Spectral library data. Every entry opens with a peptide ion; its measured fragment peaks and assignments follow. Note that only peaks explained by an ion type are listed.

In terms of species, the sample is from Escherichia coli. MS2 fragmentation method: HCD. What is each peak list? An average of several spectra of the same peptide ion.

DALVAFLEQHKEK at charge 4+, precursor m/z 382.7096
(110.070 185) "immonium H"
(120.079 1000) "immonium F"
(129.100 230) "y1-H2O"
(130.085 97) "y1-NH3"
(147.111 113) "y1"
(159.074 221) "a2"
(187.069 216) "b2"
(258.142 97) "y2-H2O"
(266.157 137) "internal HK"
(276.153 62) "y2"
(300.152 377) "b3"
(390.699 135) "y6-H2O^2"
(399.222 77) "b4"
(404.247 114) "y3"
(456.247 104) "y7^2"
(541.304 112) "y4"
How sure: 99%

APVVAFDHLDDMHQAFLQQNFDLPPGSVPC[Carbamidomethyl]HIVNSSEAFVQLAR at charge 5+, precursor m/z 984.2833
(367.234 52) "b4"
(377.145 47) "internal NFD"
(473.235 123) "internal FDLP"
(487.299 57) "y4"
(505.203 54) "internal QNFD"
(586.368 72) "y5"
(700.367 40) "b7"
(733.438 73) "y6"
(755.720 424) "y21^3"
(788.864 60) "b14^2"
(804.477 93) "y7"
(824.382 110) "b15^2"
(897.917 155) "b16^2"
(914.463 169) "y16^2"
(933.513 71) "y8"
(954.457 174) "b17^2"
(1018.490 216) "b18^2"
(1020.538 85) "y9"
(1036.024 82) "y19^2"
(1082.520 144) "b19^2"
(1107.575 91) "y10"
(1124.571 86) "y21-NH3^2"
(1133.079 1000) "y21^2"
(1139.542 119) "b20^2"
(1180.563 78) "b11"
(1221.622 189) "y11"
(1247.132 80) "y23^2"
(1262.080 95) "b22-NH3^2"
(1270.593 410) "b22^2"
(1318.620 67) "b23-NH3^2"
(1320.688 194) "y12"
(1327.134 224) "b23^2"
(1448.665 50) "b13"
(1827.918 116) "y16"
How sure: 99%

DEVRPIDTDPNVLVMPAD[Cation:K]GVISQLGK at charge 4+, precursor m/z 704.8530
(101.071 252) "immonium Q"
(102.055 139) "immonium E"
(104.053 158) "immonium M"
(129.103 393) "y1-H2O"
(130.087 202) "y1-NH3"
(147.113 357) "y1"
(186.124 134) "y2-H2O"
(204.135 355) "y2"
(245.077 252) "b2"
(311.172 305) "internal PNV"
(317.219 223) "y3"
(500.248 281) "b4"
(532.310 366) "y5"
(552.778 146) "y11-H2O^2"
(561.779 252) "y11^2"
(627.299 152) "y12^2"
(645.394 365) "y6"
(676.835 150) "y13^2"
(710.389 154) "b6"
(733.378 133) "y14^2"
(797.415 197) "a7"
(825.410 560) "b7"
(926.461 200) "b8"
(1041.485 1000) "b9"
(1104.550 139) "y11-H2O"
(1122.563 127) "y11"
(1253.589 122) "y12"
How sure: 99%